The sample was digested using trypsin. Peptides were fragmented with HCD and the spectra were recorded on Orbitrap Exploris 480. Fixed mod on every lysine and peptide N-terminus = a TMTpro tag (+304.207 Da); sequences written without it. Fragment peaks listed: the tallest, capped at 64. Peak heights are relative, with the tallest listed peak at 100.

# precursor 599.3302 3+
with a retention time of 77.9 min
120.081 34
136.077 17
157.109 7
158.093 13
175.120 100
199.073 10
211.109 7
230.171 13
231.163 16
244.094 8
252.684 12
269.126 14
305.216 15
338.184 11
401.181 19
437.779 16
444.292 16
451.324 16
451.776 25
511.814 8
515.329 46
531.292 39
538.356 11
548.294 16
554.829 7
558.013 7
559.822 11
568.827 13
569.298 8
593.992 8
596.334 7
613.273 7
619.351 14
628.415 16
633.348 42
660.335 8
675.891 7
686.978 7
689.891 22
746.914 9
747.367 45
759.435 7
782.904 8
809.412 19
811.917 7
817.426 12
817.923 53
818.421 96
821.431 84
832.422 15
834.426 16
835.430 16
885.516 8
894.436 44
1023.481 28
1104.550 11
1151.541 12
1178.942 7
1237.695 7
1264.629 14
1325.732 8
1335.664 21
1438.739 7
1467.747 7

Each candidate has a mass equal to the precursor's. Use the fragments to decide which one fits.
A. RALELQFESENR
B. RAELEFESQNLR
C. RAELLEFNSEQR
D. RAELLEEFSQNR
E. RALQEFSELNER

The answer is RALQEFSELNER, option E. A count of matched b and y ions gives 7 for A, 4 for B, 5 for C, 5 for D and 15 for E.

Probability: 0.99
Assignments:
* 120.08 = imm(F)
* 157.11 = y1-H2O
* 158.09 = y1-NH3
* 175.12 = y1
* 231.16 = b1++
* 244.09 = internal-NE
* 305.22 = intact tag
* 401.18 = y3-NH3
* 451.78 = b5++
* 515.33 = b2-NH3
* 531.29 = y4
* 559.82 = b7-H2O++
* 568.83 = b7++
* 628.42 = b3-NH3
* 633.35 = b8++
* 660.34 = y5
* 689.89 = b9++
* 746.91 = b10++
* 747.37 = y6
* 885.52 = b5-NH3
* 894.44 = y7
* 1023.48 = y8
* 1151.54 = y9
* 1264.63 = y10
* 1335.66 = y11